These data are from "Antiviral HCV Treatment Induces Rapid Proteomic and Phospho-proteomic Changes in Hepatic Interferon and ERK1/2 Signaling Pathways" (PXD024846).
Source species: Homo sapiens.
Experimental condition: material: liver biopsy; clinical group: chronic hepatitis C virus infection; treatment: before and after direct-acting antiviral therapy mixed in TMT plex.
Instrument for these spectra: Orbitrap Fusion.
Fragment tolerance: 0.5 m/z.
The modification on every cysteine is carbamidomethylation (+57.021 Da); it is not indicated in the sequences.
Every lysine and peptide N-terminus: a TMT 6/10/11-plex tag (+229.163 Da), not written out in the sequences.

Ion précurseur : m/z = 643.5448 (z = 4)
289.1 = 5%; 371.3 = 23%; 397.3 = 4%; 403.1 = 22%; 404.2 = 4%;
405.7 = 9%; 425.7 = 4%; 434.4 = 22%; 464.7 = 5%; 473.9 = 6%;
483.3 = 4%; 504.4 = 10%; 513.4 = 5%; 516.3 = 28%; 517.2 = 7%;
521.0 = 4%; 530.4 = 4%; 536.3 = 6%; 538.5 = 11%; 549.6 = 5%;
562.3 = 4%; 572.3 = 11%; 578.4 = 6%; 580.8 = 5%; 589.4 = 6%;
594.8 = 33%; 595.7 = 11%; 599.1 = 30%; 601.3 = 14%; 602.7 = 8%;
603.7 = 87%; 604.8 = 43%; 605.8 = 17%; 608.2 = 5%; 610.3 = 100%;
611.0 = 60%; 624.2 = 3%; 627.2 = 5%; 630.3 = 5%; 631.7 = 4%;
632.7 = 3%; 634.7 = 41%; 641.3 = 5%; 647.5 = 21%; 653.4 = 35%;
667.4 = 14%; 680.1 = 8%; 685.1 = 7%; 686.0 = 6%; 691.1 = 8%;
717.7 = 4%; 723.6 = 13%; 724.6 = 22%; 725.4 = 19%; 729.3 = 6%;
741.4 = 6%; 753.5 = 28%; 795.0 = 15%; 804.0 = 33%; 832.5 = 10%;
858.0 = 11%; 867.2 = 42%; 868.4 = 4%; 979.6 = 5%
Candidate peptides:
1. DDKEEEEDGTGS(ph)PQLNNR (confidence 98%)
Modifications: phosphorylation on S12
Elemental formula: C95[13C]8H166N27[15N]2O45P
Calculated mass: 2570.1539 Da
From protein: Beta-arrestin-1 (ARRB1, P49407)
Residues: 401-418
Annotation:
289.1,y2+
403.1,y3+
516.3,y4+
741.4,y6+
371.3,y6++
562.3,y10++
538.5,b5++
602.7,b6++
667.4,b7++
753.5,b9++
804.0,b10++
832.5,b11++
405.7,y7-H3PO4++
434.4,y8-H3PO4++
513.4,y10-H3PO4++
795.0,b10-H2O++
867.2,b12-H3PO4++
979.6,b14-H3PO4++
404.2,y3+ isotope
517.2,y4+ isotope